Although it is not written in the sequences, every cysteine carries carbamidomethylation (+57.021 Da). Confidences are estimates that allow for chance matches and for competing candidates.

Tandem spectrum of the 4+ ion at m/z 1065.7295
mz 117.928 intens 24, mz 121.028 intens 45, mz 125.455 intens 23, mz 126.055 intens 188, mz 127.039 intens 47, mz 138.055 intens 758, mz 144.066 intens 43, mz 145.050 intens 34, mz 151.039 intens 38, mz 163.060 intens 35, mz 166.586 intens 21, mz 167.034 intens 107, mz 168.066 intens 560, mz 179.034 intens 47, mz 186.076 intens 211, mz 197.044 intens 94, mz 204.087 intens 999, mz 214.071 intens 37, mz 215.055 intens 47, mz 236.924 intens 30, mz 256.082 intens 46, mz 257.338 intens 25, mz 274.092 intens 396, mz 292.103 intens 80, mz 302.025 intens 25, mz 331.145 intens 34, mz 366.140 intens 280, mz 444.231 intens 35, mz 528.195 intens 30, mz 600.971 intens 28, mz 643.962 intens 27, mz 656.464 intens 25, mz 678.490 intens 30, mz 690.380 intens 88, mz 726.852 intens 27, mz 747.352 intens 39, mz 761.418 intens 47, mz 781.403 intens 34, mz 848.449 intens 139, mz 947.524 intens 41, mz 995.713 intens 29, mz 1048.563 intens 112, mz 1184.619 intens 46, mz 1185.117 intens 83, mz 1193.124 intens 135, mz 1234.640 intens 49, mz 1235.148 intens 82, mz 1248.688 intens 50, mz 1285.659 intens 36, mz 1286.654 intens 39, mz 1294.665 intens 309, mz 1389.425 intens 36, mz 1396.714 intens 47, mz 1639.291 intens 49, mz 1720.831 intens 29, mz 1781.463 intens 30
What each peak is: 690.380: y(6), 761.418: y(7), 848.449: y(8), 947.524: y(9), 1048.563: y(10), 1248.688: y(12), 331.145: b(3), 444.231: b(4), 781.403: b(7), 138.055: HexNAc fragment oxonium, 144.066: HexNAc fragment oxonium, 168.066: HexNAc-2H2O oxonium, 186.076: HexNAc-H2O oxonium, 204.087: HexNAc oxonium, 274.092: NeuAc-H2O oxonium, 292.103: NeuAc oxonium, 366.140: HexHexNAc oxonium, 528.195: Hex2HexNAc oxonium, 1193.124: Y0++, 1294.665: Y1++, 1639.291: Y5++
Proposed peptide: GCLLLSHLN(+1872.65)ETVTVSASLESVR isolated at M+2, 90%
Chemical formula: C172H289N33O88S
Theoretical neutral mass: 4256.8874 Da
Explained intensity: 74%
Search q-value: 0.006
Protein match: Alpha-2-macroglobulin (A2M, Q7SIH1)
Position in protein: 47-68
Protein's organism: Bos taurus
Order not fixed by the main ion series: G1-L3, L5-H7, L8-E10, T11-V12, S17-R22

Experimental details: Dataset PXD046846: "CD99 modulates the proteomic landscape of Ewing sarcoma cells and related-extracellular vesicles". This sample is of Homo sapiens origin. Proteins were cut into peptides with trypsin. For these measurements the instrument was Q Exactive.